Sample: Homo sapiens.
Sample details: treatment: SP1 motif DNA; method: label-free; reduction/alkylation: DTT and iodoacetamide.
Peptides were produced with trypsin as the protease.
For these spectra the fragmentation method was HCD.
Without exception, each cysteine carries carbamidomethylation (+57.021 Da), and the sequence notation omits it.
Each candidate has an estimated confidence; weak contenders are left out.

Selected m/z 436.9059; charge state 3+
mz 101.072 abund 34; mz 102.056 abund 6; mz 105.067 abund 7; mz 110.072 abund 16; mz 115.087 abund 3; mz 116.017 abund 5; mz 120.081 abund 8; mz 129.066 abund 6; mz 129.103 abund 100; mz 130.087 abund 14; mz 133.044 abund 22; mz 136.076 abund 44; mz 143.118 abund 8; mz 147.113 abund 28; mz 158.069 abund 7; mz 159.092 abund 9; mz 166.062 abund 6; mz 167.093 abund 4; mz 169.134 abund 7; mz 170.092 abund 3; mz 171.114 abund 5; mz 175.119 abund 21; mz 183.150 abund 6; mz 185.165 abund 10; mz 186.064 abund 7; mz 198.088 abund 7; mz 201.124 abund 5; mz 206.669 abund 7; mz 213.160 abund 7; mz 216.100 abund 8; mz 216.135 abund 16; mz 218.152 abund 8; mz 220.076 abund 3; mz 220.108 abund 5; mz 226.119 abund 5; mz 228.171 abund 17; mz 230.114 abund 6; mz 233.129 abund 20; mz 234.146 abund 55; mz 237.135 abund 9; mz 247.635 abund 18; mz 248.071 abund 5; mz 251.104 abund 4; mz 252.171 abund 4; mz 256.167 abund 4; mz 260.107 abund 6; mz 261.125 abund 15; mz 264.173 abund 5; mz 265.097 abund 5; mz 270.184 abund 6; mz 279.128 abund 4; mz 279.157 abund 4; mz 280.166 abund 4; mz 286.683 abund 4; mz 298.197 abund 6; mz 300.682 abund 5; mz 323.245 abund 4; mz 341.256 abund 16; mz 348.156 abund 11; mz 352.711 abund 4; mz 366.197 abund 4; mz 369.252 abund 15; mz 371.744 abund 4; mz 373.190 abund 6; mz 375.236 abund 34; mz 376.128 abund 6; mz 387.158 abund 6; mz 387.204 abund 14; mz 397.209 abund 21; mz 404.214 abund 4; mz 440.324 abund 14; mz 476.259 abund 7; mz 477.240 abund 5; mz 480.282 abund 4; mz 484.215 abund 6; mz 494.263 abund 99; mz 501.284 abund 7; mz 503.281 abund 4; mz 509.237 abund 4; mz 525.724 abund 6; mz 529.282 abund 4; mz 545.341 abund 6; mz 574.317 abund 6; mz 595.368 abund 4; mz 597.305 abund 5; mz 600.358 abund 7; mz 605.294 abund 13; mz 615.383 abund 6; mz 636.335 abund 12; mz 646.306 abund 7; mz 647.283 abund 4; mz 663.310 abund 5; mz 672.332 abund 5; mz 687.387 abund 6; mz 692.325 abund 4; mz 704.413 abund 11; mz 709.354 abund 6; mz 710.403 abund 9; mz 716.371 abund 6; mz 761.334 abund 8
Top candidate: VKIVCSQPYSK
Conf.: confident, 99%
Competing matches: none
PTMs: only the fixed ones
Calculated monoisotopic mass: 1307.6908 Da
Precursor error: +3.9 ppm
Bond coverage: 9 of 10
Protein's organism: Homo sapiens
Order taken from the database: V1-K2
Matched peaks: {"Imm-Q": 101.072, "y1-H2O+": 129.103, "y1-NH3+": 130.087, "Imm-C(cam)": 133.044, "Imm-Y": 136.076, "y1+": 147.113, "y2-H2O+": 216.135, "b2+": 228.171, "y2+": 234.146, "y4++": 247.635, "b5++": 300.682, "b3-H2O+": 323.245, "b3+": 341.256, "int. PYS": 348.156, "int. IVC": 373.190, "int. CSQ": 376.128, "y3+": 397.209, "b4+": 440.324, "y4-NH3+": 477.240, "y4+": 494.263, "int. KIVC": 501.284, "b9-H2O++": 529.282, "b5+": 600.358, "y5-NH3+": 605.294, "b6+": 687.387, "y6-NH3+": 692.325, "y6+": 709.354}